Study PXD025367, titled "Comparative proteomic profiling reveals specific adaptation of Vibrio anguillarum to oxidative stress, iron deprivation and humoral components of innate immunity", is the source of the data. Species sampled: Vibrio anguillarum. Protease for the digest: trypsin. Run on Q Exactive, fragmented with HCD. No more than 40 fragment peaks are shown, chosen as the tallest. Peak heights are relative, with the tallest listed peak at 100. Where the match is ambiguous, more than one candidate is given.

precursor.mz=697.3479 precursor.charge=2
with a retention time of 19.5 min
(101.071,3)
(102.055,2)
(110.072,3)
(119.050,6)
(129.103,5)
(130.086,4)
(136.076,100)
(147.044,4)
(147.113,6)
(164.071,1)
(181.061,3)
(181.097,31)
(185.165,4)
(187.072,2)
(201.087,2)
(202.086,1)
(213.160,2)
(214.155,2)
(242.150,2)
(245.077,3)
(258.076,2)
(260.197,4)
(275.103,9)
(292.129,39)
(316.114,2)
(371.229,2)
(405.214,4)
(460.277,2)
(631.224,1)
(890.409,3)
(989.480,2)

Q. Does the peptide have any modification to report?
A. No, there is none to report.

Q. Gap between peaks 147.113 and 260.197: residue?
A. A residue mass of 113.084, that of leucine or isoleucine (L/I), matches the observed gap of 113.084.

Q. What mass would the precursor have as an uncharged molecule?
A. Take the m/z, subtract 1.00728, multiply what remains by 2, and you get 1392.681 Da.

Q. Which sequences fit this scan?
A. YQIVGEDEAEIK
Chance of being right: 0.99

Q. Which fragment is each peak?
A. 147.113 (y1); 260.197 (y2); 460.277 (y4); 890.409 (y8); 989.480 (y9); 292.129 (b2); 405.214 (b3); 129.103 (y1-H2O); 130.086 (y1-NH3); 371.229 (y3-H2O); 275.103 (b2-NH3); 185.165 (internal-IV-CO); 187.072 (internal-GE); 201.087 (internal-EA); 213.160 (internal-IV); 214.155 (internal-QI-CO); 242.150 (internal-QI); 245.077 (internal-ED); 316.114 (internal-DEA); 101.071 (imm(Q)); 102.055 (imm(E)); 136.076 (imm(Y))